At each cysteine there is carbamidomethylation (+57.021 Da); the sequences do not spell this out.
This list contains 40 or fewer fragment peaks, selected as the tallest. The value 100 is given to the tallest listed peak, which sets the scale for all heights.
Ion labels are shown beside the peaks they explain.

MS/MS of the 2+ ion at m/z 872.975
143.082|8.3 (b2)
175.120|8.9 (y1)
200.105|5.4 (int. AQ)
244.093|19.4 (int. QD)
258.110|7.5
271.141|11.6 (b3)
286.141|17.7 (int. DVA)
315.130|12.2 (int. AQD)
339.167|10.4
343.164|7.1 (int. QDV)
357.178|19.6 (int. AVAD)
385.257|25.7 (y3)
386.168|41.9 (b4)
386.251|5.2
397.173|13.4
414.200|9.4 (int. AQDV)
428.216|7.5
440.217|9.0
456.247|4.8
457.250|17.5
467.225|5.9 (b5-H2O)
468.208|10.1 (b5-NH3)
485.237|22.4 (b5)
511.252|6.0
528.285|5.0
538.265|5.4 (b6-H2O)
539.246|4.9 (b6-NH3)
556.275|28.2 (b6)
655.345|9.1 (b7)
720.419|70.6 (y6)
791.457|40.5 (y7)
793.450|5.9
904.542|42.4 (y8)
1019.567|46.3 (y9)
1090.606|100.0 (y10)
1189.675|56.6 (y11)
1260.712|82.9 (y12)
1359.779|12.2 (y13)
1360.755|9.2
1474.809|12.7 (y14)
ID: AAQDVAVADLAPTHPIR
ID confidence: 99%
Mods: none | Chemical formula: C76H125N23O24 | Monoisotopic mass: 1743.9268 Da | Intensity explained: 88% | Taxon: Arabidopsis thaliana | Precursor neutral mass: 1743.935 Da

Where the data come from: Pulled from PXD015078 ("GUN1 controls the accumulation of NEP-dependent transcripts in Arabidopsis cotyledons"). Sample from Arabidopsis thaliana. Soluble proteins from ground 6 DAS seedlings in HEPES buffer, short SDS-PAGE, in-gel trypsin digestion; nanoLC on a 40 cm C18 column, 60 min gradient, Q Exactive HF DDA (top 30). The proteins underwent trypsin digestion.